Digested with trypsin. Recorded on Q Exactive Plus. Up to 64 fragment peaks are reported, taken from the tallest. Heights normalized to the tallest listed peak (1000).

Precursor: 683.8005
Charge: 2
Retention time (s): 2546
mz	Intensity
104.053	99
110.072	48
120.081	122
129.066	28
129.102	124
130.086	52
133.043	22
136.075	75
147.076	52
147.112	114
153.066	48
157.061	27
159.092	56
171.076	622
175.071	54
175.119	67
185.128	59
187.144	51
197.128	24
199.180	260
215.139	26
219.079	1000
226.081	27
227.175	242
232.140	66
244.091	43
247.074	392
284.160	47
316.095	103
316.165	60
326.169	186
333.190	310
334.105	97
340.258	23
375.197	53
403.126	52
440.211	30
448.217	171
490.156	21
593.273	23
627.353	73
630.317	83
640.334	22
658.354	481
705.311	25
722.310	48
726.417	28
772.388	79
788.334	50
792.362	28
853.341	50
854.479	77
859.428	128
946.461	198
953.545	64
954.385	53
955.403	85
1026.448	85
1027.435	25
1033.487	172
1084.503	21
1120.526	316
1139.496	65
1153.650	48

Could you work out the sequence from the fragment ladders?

For precursor m/z 683.8005 and charge 2+: neutral mass 1365.586 Da.

For the y series, read from the C-terminus and start from water plus a proton (19.018):
y1 147.112: +128.094 = K
y2 333.190: +186.078 = W
y3 448.217: +115.027 = D
y5 658.354: +210.137 = a gap that could be L/I + P
y6 772.388: +114.034 = N
y7 859.428: +87.040 = S
y8 946.461: +87.033 = S
y9 1033.487: +87.026 = S
y10 1120.526: +87.039 = S
Gap from the last y ion to MH+: 246.07 = a gap that could be D + M

We read the b series from the N-terminus, starting from a proton (1.007):
b2 247.074: +246.067 = a gap that could be D + M
b3 334.105: +87.031 = S

That gives [246.067]SSSSN[210.137]DWK; these steps do not settle the rest.

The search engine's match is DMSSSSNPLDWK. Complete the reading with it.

246.067 Da is DM, whose residues add up to 246.067.
210.137 Da is PL, whose residues add up to 210.137.
The whole peptide comes to 1365.587 Da, against 1365.586 measured.

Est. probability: 99%
Interpreted peaks: 147.112: y1 | 333.190: y2 | 448.217: y3 | 658.354: y5 | 772.388: y6 | 859.428: y7 | 946.461: y8 | 1033.487: y9 | 1120.526: y10 | 247.074: b2 | 334.105: b3 | 129.102: y1-H2O | 130.086: y1-NH3 | 316.165: y2-NH3 | 316.095: b3-H2O | 403.126: b4-H2O | 490.156: b5-H2O | 219.079: a2 | 147.076: internal SS-CO | 157.061: internal SS-H2O | 175.071: internal SS | 326.169: internal PLD | 440.211: internal NPLD | 104.053: imm. M | 159.092: imm. W